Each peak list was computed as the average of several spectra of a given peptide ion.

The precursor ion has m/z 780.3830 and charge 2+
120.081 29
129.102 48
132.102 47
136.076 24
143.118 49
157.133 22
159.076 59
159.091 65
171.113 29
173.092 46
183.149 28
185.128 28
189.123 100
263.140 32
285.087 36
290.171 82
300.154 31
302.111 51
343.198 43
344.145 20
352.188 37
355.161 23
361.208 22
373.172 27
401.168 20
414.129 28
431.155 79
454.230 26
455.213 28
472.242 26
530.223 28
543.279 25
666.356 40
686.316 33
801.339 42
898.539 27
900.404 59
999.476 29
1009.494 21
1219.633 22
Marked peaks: 132.102 = y1, 159.076 = internal-TG, 159.091 = imm(W), 171.113 = y2-H2O, 173.092 = internal-AT, 189.123 = y2, 290.171 = y3, 300.154 = internal-VAE, 302.111 = b2, 343.198 = y4-H2O, 344.145 = internal-DEV, 361.208 = y4, 373.172 = internal-AEAT, 401.168 = internal-DEVG, 431.155 = b3, 472.242 = y5-H2O, 530.223 = b4, 543.279 = y6-H2O, 686.316 = b6, 801.339 = b7, 900.404 = b8, 999.476 = b9
Plausible peptides:
1) WDEVGVDVVAEATGL [0.99]
Monoisotopic mass: 1558.7515 Da | Share of listed intensity explained: 64% | Protein: Glyceraldehyde-3-phosphate dehydrogenase A (gapA, P0A9B2) | Organism: Escherichia coli | Residues the ladder does not order: W1-D2, G5-V6, A10-E11

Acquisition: The sample was taken from Escherichia coli. Fragment ions were generated by HCD.